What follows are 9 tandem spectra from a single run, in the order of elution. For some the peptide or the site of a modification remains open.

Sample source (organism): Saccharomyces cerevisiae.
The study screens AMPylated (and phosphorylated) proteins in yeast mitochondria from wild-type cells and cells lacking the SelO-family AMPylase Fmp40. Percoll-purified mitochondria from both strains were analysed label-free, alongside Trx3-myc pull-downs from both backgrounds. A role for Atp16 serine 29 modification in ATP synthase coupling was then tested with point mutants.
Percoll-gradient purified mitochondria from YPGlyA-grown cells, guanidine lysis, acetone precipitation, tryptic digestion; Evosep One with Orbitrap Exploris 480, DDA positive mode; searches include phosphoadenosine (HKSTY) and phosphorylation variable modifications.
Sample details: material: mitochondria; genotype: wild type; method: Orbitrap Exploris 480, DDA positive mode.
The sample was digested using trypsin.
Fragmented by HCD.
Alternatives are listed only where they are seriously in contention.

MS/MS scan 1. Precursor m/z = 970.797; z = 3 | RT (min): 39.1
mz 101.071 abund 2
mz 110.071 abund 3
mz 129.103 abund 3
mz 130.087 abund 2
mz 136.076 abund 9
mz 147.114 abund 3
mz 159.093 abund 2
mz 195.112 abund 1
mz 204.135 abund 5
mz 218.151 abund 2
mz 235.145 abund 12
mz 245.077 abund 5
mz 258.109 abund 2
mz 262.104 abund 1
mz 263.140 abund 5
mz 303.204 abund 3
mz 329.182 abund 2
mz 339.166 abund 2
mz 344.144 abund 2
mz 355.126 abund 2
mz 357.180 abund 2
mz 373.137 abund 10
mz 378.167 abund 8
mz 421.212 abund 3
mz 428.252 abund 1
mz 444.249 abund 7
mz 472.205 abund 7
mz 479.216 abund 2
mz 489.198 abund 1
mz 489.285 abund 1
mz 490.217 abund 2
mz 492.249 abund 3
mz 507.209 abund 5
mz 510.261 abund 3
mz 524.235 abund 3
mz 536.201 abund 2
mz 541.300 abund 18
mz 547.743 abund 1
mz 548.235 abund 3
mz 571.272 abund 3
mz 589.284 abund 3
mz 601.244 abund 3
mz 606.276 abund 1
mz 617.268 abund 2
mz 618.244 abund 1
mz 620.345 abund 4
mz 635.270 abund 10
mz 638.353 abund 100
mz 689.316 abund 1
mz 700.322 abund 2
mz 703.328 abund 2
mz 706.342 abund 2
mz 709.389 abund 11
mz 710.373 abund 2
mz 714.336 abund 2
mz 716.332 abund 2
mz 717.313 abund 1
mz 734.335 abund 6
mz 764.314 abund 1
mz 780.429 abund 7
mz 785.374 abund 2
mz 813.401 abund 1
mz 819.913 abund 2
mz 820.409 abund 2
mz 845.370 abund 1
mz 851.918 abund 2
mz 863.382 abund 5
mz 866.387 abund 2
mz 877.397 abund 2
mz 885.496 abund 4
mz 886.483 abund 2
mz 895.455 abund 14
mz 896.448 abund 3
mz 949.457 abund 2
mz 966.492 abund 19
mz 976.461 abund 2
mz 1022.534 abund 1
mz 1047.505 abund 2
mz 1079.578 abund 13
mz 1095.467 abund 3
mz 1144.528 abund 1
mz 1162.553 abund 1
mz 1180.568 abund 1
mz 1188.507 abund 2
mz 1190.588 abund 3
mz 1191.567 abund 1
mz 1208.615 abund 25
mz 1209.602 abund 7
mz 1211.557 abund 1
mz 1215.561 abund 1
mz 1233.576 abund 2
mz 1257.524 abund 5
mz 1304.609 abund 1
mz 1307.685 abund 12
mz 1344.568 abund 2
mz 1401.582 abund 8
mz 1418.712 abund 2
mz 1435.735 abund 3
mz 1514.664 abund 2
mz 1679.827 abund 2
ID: TGHGHVNYNN[Deamidated]IPSVM[Oxidation]YSHPEVAWVGK [0.65]; or TGHGHVNYN[Deamidated]NIPSVM[Oxidation]YSHPEVAWVGK [0.25]
Peaks accounted for (top candidate):
m/z 136.08: Y immonium
m/z 472.21: b5-H2O
m/z 204.14: y2
m/z 885.50: y8
m/z 571.27: b6-H2O
m/z 147.11: y1
m/z 548.24: b10++
m/z 303.20: y3
m/z 589.28: b6
m/z 129.10: y1-H2O
m/z 110.07: H immonium
m/z 1095.47: b10
m/z 490.22: b5
m/z 949.46: precursor-CH4SO+++
m/z 866.39: b8
m/z 851.92: y15++
m/z 703.33: b7
m/z 159.09: W immonium
m/z 130.09: y1-NH3
m/z 489.29: y4
m/z 1022.53: y9
m/z 1211.56: b22++
m/z 1304.61: b23++

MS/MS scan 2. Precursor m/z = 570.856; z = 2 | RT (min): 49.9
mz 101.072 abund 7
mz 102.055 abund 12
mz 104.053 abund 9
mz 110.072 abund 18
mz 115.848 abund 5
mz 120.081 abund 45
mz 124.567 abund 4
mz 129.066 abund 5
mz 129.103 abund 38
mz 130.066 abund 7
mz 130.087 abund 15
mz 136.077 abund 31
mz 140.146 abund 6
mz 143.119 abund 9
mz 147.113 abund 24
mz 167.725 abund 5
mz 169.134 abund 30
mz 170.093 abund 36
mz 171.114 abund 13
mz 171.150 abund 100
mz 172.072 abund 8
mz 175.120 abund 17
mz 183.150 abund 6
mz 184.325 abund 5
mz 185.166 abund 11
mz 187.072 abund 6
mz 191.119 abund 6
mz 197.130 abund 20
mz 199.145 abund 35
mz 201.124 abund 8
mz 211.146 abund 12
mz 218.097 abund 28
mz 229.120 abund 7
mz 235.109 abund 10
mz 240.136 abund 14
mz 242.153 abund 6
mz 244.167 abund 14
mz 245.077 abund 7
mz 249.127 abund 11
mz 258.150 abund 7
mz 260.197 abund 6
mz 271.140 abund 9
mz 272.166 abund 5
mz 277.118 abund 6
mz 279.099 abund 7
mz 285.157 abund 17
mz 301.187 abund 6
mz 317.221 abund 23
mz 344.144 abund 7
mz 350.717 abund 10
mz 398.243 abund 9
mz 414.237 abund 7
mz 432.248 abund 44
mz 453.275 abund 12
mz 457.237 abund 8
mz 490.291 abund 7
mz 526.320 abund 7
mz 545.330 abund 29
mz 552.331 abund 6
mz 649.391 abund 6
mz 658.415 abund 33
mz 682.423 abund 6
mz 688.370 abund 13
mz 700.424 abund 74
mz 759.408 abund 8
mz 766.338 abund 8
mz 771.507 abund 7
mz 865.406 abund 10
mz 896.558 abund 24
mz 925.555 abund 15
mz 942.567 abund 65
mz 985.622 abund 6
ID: VVGNIILN[Deamidated]GIK [0.99]
Modified residues: deamidation on N8 | Bond coverage: 8 of 10
Peaks accounted for:
m/z 171.15: a2
m/z 942.57: y9
m/z 432.25: y4
m/z 129.10: y1-H2O
m/z 199.15: b2
m/z 658.42: y6
m/z 545.33: y5
m/z 147.11: y1
m/z 317.22: y3
m/z 285.16: int. GNI
m/z 130.09: y1-NH3
m/z 398.24: int. GNII
m/z 271.14: int. VGN
m/z 414.24: y4-H2O
m/z 771.51: y7
m/z 260.20: y2

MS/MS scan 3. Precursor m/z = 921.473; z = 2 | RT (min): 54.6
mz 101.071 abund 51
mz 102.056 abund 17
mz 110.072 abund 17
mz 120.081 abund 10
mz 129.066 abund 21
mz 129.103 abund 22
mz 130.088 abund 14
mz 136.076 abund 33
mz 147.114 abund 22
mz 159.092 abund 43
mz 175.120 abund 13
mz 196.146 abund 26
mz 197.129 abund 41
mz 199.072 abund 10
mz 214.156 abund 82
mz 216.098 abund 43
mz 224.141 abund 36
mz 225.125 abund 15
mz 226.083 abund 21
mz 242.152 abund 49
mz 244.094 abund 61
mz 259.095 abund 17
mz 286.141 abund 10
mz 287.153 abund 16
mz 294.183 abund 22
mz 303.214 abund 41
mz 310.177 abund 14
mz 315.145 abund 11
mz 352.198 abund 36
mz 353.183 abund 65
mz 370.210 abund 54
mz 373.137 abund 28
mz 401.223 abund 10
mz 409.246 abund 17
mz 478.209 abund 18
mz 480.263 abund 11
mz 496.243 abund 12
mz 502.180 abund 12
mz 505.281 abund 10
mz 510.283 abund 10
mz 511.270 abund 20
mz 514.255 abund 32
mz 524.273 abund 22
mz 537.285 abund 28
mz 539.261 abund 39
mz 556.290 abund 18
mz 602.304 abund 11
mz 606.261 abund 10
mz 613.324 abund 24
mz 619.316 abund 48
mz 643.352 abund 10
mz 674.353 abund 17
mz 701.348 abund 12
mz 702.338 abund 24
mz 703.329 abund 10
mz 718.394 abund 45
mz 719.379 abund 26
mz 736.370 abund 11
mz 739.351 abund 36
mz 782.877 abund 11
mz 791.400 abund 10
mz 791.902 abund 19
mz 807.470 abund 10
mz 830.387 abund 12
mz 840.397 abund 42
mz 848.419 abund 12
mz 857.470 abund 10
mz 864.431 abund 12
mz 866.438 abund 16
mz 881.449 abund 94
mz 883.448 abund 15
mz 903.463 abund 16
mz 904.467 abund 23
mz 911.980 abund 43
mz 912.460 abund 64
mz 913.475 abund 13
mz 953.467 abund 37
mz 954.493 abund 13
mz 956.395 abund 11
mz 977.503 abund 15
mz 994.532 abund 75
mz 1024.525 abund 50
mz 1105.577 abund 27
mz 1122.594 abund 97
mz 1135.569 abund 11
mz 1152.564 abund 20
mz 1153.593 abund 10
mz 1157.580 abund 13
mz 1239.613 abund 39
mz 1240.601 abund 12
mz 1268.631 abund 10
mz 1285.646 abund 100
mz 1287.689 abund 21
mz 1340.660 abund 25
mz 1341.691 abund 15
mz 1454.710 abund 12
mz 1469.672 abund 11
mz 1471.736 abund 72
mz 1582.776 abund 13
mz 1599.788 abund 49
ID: QIQWYQLYVNSDRK isolated at M+1 [0.99]
Modified residues: none | Bond coverage: 11 of 13
Peaks accounted for:
m/z 1285.65: y10
m/z 1122.59: y9
m/z 881.45: y7
m/z 214.16: a2
m/z 994.53: y8
m/z 1471.74: y11
m/z 353.18: b3-NH3
m/z 912.46: precursor-NH3++
m/z 370.21: b3
m/z 101.07: a1
m/z 1599.79: y12
m/z 242.15: b2
m/z 619.32: y5
m/z 718.39: y6
m/z 159.09: W immonium
m/z 911.98: precursor-H2O++
m/z 303.21: y2
m/z 539.26: b4-NH3
m/z 224.14: b2-H2O
m/z 352.20: b3-H2O
m/z 136.08: Y immonium
m/z 1105.58: y9-NH3
m/z 147.11: y1
m/z 129.10: y1-H2O
m/z 791.90: y12-H2O++ 13C
m/z 478.21: int. QWY
m/z 556.29: b4
m/z 287.15: int. QW-CO
m/z 225.13: b2-NH3
m/z 977.50: y8-NH3
m/z 130.09: y1-NH3
m/z 1582.78: y12-NH3
m/z 848.42: y13-NH3++
m/z 830.39: b6-NH3
m/z 864.43: y7-NH3
m/z 701.35: b5-H2O
m/z 1454.71: y11-NH3
m/z 315.15: int. QW
m/z 736.37: y11++
m/z 1268.63: y10-NH3
m/z 505.28: y4
m/z 791.40: y12-H2O++

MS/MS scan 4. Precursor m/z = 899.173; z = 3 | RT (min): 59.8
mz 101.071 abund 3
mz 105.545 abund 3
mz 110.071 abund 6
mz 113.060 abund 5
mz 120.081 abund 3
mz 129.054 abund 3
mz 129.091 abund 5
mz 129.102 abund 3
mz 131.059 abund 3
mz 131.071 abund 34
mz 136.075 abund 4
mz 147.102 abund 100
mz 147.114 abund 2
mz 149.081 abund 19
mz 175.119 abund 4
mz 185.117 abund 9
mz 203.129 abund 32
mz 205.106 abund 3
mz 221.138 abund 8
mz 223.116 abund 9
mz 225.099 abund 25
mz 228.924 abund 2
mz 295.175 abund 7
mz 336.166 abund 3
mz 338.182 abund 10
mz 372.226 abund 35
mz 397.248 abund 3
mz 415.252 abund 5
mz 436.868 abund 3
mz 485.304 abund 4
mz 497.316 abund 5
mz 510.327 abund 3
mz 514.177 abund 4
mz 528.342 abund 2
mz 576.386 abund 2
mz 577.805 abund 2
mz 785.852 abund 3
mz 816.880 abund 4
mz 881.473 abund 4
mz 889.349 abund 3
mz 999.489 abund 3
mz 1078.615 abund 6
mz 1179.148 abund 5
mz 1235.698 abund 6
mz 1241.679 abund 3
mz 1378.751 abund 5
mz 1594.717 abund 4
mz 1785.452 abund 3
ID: SHLGGSPGILINAVHLQNEFIPRPK isolated at M+1 [0.90]
Modified residues: none | Bond coverage: 7 of 24
Peaks accounted for:
m/z 225.10: b2
m/z 338.18: b3
m/z 1078.62: y19++
m/z 110.07: H immonium
m/z 1235.70: y23++
m/z 1179.15: y22++
m/z 497.32: y4
m/z 1378.75: y11
m/z 120.08: F immonium
m/z 129.10: y1-H2O
m/z 1241.68: y10
m/z 101.07: Q immonium
m/z 147.11: y1

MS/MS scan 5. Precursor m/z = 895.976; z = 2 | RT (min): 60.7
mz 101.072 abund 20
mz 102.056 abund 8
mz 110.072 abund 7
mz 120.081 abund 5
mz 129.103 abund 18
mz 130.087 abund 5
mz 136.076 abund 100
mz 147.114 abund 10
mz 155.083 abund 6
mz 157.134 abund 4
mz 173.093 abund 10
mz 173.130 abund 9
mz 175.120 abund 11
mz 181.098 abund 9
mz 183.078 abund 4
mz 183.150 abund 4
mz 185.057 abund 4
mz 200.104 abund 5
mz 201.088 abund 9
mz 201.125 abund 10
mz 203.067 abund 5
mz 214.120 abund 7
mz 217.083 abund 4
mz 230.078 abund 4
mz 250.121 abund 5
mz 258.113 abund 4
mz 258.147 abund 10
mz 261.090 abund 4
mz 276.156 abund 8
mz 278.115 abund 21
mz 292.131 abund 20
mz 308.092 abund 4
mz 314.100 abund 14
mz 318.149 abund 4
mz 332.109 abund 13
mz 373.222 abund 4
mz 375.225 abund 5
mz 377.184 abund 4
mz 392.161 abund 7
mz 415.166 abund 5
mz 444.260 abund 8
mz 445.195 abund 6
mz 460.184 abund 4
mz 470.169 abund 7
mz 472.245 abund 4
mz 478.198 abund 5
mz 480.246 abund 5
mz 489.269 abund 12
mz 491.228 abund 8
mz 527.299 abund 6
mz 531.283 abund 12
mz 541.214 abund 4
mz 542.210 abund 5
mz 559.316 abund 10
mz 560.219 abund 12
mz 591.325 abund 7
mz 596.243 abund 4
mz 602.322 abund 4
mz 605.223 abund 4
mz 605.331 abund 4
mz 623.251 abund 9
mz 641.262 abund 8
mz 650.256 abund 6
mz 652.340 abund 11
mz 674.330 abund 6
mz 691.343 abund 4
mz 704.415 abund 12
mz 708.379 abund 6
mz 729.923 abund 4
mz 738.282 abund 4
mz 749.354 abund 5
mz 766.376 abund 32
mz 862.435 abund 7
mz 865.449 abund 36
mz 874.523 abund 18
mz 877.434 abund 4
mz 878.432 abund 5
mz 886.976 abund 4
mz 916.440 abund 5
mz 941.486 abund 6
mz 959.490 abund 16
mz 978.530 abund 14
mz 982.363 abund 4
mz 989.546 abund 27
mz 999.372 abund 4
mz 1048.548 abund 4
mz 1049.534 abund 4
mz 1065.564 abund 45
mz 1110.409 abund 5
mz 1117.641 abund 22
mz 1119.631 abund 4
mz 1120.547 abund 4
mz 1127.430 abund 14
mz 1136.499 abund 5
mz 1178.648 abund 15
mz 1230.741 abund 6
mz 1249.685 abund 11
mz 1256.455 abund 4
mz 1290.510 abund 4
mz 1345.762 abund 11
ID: DSELDIKDGILFAPTR isolated at M+1 [0.99]
Modified residues: none | Bond coverage: 12 of 15
Peaks accounted for:
m/z 989.55: y9
m/z 1117.64: y10
m/z 874.52: y8
m/z 314.10: b3-H2O
m/z 332.11: b3
m/z 704.42: y6
m/z 560.22: b5
m/z 175.12: y1
m/z 1345.76: y12
m/z 559.32: y10++
m/z 102.06: E immonium
m/z 444.26: y4
m/z 591.33: y5
m/z 1230.74: y11
m/z 445.20: b4
m/z 542.21: b5-H2O
m/z 120.08: F immonium
m/z 916.44: b8
m/z 203.07: b2
m/z 373.22: y3
m/z 185.06: b2-H2O
m/z 729.92: y13++
m/z 472.25: int. DIKD
m/z 886.98: precursor-NH3++

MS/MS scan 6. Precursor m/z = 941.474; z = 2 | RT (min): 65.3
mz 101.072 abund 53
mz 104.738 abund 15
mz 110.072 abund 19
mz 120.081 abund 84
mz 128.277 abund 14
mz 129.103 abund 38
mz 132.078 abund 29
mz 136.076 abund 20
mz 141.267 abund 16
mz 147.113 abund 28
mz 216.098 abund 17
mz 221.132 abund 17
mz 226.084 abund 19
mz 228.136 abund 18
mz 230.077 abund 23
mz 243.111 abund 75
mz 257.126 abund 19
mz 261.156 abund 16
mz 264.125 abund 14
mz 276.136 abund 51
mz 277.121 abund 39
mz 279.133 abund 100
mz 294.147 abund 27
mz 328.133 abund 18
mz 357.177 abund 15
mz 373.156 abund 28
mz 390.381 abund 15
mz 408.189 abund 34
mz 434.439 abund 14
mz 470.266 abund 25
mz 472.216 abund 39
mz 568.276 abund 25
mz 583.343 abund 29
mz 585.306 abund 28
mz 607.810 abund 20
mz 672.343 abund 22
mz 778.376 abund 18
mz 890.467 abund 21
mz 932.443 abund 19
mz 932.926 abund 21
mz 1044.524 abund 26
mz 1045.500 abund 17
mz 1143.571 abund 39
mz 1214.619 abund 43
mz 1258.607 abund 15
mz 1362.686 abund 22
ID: NTQQLSDKEVAFINQF [0.99]
Modified residues: none | Bond coverage: 8 of 15
Peaks accounted for:
m/z 120.08: F immonium
m/z 101.07: Q immonium
m/z 276.14: y2-H2O
m/z 1214.62: b11
m/z 1143.57: b10
m/z 277.12: y2-NH3
m/z 472.22: b4
m/z 408.19: y3
m/z 585.31: b5
m/z 294.15: y2
m/z 568.28: b5-NH3
m/z 672.34: b6
m/z 607.81: b11++
m/z 216.10: b2

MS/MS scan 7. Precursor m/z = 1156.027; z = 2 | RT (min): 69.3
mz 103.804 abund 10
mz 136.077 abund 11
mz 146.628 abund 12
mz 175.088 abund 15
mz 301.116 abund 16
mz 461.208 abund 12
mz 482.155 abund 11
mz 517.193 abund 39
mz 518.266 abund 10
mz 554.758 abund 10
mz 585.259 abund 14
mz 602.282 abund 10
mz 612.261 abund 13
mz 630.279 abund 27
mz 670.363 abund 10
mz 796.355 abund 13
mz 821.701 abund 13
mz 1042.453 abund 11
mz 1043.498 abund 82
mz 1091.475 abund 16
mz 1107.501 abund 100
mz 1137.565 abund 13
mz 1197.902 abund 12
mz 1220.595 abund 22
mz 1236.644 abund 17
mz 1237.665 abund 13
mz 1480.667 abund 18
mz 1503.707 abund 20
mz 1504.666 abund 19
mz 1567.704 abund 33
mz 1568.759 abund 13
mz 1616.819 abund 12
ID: TDNADILSMEIPVDMM[Oxidation]QSAGR isolated at M+1 [0.50]; or TDNADILSMEIPVDM[Oxidation]MQSAGR isolated at M+1 [0.40]
Peaks accounted for (top candidate):
m/z 1107.50: y10
m/z 1043.50: y10-CH4SO
m/z 517.19: b5
m/z 1567.70: y14
m/z 630.28: b6
m/z 1220.60: y11
m/z 1503.71: y14-CH4SO
m/z 1480.67: y13
m/z 301.12: int. DNA
m/z 796.36: y7
m/z 612.26: b6-H2O
m/z 461.21: int. LSME
m/z 602.28: y11-NH3++
m/z 518.27: y5

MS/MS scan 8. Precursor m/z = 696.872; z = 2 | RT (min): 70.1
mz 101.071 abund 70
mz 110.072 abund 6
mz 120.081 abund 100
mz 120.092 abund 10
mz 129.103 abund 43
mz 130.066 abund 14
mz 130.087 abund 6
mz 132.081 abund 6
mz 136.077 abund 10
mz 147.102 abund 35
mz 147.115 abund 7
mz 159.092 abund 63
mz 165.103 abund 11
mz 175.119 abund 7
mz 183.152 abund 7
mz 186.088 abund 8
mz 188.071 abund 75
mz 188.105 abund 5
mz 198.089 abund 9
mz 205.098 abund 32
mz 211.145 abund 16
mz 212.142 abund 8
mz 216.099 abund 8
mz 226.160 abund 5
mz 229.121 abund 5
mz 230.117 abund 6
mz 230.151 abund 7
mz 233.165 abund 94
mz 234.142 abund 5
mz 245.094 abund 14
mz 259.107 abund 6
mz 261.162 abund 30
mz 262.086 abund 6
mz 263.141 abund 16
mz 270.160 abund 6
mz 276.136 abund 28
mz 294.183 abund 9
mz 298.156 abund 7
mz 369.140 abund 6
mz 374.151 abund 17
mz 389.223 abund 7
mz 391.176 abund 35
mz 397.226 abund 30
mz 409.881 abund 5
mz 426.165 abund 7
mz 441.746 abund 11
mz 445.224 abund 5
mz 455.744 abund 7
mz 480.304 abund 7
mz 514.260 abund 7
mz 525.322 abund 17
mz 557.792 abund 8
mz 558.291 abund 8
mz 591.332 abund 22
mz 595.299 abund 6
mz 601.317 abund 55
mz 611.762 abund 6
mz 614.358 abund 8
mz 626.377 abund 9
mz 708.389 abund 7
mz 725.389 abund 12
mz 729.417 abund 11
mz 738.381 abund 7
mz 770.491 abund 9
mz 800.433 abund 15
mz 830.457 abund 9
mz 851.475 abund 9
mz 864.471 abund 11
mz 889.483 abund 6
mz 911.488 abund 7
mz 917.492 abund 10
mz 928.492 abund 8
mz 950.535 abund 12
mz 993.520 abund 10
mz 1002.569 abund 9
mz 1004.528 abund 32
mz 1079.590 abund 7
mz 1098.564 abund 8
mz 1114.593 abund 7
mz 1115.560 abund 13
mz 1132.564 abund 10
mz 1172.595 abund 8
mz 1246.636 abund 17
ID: IFQSSTKPLWW [0.99]
Modified residues: none | Bond coverage: 9 of 10
Peaks accounted for:
m/z 120.08: F immonium
m/z 233.17: a2
m/z 101.07: Q immonium
m/z 159.09: W immonium
m/z 601.32: y4
m/z 391.18: y2
m/z 1004.53: y8
m/z 205.10: y1
m/z 397.23: int. PLW
m/z 261.16: b2
m/z 525.32: int. KPLW
m/z 1115.56: y9-NH3
m/z 729.42: y5
m/z 917.49: y7
m/z 830.46: y6
m/z 1002.57: b9
m/z 558.29: y9-H2O++ 13C
m/z 557.79: y9-H2O++
m/z 389.22: b3
m/z 889.48: b8

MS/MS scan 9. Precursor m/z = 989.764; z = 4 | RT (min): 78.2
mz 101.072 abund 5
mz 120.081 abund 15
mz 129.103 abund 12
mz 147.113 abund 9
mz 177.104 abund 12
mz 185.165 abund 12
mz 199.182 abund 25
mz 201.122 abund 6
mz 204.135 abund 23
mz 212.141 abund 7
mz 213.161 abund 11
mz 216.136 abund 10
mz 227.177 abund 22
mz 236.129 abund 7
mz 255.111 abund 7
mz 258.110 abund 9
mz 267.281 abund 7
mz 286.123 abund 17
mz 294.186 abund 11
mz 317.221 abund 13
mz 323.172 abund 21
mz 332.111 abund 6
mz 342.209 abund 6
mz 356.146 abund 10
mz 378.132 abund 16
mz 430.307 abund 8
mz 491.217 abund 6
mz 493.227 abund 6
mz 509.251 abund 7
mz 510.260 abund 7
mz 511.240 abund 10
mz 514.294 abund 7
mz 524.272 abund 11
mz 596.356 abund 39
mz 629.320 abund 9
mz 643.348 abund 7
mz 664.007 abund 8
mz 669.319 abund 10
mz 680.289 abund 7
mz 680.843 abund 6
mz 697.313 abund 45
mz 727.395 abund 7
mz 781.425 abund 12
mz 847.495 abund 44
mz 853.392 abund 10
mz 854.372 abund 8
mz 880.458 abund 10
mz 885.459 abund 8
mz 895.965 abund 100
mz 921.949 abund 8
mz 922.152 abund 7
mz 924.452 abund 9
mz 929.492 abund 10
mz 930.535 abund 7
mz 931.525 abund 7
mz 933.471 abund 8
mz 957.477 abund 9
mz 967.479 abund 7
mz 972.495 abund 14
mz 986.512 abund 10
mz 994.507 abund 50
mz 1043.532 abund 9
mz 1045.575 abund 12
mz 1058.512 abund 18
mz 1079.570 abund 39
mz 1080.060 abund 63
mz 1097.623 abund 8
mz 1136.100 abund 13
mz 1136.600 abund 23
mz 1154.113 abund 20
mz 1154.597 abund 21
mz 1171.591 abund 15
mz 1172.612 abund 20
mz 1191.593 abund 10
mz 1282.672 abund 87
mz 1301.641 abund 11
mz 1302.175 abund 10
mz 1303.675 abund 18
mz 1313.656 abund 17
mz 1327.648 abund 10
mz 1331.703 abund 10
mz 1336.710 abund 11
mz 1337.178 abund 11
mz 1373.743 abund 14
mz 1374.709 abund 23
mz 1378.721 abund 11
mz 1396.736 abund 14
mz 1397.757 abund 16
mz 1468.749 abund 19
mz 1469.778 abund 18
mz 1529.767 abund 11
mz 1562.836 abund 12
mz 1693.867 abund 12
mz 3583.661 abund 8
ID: ILTGNEVSDELLASNQLGLPNENHPSDHIPLLTEFK isolated at M+1 [0.85]
Modified residues: none | Bond coverage: 13 of 35
Peaks accounted for:
m/z 1282.67: y11-NH3
m/z 994.51: y17++
m/z 847.50: y7
m/z 1079.57: y19++
m/z 199.18: a2
m/z 1136.60: y20++ 13C
m/z 227.18: b2
m/z 1058.51: b10
m/z 1171.59: b11
m/z 120.08: F immonium
m/z 1396.74: y12
m/z 1136.10: y20++
m/z 129.10: y1-H2O
m/z 1378.72: y12-H2O
m/z 524.27: y4
m/z 294.19: y2
m/z 1191.59: y21-NH3++
m/z 880.46: y15-NH3++
m/z 1327.65: y24-NH3++
m/z 147.11: y1
m/z 1097.62: y9
m/z 727.40: b7
m/z 332.11: int. SDE
m/z 101.07: Q immonium